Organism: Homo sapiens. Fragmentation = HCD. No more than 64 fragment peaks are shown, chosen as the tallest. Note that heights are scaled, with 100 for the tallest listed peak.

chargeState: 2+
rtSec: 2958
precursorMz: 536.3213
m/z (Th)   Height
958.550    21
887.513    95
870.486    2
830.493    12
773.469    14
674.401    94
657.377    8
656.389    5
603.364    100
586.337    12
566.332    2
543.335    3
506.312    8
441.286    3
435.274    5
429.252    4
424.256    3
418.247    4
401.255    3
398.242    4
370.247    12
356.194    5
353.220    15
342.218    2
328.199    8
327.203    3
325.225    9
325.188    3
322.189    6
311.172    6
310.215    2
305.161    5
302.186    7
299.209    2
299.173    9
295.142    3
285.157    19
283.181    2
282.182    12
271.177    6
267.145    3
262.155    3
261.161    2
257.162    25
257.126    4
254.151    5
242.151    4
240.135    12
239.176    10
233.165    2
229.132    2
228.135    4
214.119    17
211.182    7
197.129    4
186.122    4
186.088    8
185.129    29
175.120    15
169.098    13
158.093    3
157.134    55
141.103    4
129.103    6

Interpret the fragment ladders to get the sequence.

Precursor: m/z 536.3213; charge: 2+; neutral mass: 1070.628 Da.

y ions in order from the C-terminus, measured from water plus a proton (19.018):
y1 175.120: +156.102 = R
y2 322.189: +147.069 = F
y3 435.274: +113.085 = L/I
y4 506.312: +71.038 = A
y5 603.364: +97.052 = P
y6 674.401: +71.037 = A
y7 773.469: +99.068 = V
y8 830.493: +57.024 = G
y9 887.513: +57.020 = G
y10 958.550: +71.037 = A
Gap between the last y ion and the whole peptide (MH+): 113.09 = L/I

b series, N-terminal end first, starting from the mass of a proton (1.007):
b2 185.129: +184.122 = tentatively A + L/I, order unknown
b3 242.151: +57.022 = G
b4 299.173: +57.022 = G
b5 398.242: +99.069 = V
b7 566.332: +168.090 = tentatively A + P, order unknown

Match: LAGGVAPALFR, calculated mass 1070.624 Da. The mass differences alone cannot distinguish L from I.

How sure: 99%
Peak assignments: AP-CO internal (141.10); a2 (157.13); y1-NH3 (158.09); AP internal (169.10); y1 (175.12); b2 (185.13); AGG internal (186.09); GGV internal (214.12); GVA internal (228.14); LF-CO internal (233.17); APA internal (240.14); b3 (242.15); LF internal (261.16); a4 (271.18); PAL internal (282.18); AGGV internal (285.16); b4 (299.17); y5^2 (302.19); y2-NH3 (305.16); y2 (322.19); GVAP internal (325.19); APAL internal (353.22); a5 (370.25); b5 (398.24); y3-NH3 (418.25); PALF internal (429.25); y3 (435.27); y4 (506.31); b7 (566.33); y5-NH3 (586.34); y5 (603.36); y6-NH3 (657.38); y6 (674.40); y7 (773.47); y8 (830.49); y9-NH3 (870.49); y9 (887.51); y10 (958.55)